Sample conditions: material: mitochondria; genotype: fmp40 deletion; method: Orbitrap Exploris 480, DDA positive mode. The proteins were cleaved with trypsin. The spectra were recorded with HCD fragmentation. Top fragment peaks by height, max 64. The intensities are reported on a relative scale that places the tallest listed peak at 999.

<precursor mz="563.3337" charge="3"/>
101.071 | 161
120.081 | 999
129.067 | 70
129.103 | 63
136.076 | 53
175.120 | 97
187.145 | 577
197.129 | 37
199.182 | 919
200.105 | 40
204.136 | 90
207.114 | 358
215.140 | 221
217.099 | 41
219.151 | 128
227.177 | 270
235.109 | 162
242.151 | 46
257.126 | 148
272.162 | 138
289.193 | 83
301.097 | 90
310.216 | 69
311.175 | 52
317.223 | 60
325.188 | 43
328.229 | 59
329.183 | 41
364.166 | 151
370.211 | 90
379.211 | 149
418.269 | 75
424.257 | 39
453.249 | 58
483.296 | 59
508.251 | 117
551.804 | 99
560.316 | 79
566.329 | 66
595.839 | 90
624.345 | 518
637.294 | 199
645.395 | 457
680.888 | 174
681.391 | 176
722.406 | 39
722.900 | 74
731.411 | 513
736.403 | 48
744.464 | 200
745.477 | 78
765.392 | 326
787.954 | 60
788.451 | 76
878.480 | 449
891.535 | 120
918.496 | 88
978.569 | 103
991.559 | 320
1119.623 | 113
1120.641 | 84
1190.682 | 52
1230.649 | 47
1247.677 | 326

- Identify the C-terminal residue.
  Residue: arginine (R).

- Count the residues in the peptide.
  Residue count: 15.

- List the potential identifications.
  1) IITIGAQLLKEEGFR: 99%

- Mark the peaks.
    175.120 y1
  379.211 y3
  508.251 y4
  637.294 y5
  765.392 y6
  878.480 y7
  991.559 y8
  1119.623 y9
  560.316 y9^2
  595.839 y10^2
  1247.677 y11
  624.345 y11^2
  680.888 y12^2
  731.411 y13^2
  787.954 y14^2
  227.177 b2
  328.229 b3
  551.804 y9-NH3^2
  1230.649 y11-NH3
  722.406 y13-H2O^2
  722.900 y13-NH3^2
  310.216 b3-H2O
  199.182 a2
  129.067 internal GA
  187.145 internal IT-CO
  197.129 internal IT-H2O
  200.105 internal AQ
  215.140 internal IT
  242.151 internal QL
  257.126 internal GAQ
  272.162 internal TIG
  370.211 internal IGAQ
  101.071 immonium Q
  120.081 immonium F
  681.391 y12^2 13C
  788.451 y14^2 13C

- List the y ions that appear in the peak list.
  y1, y3, y4, y5, y6, y7, y8, y9, y10, y11, y12, y13 and y14.

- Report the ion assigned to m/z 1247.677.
  m/z 1247.677 is identified as y11, representing the last 11 residues (GAQLLKEEGFR), charge 1+.

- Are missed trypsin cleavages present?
  The enzyme failed to cut after K10, giving a count of 1.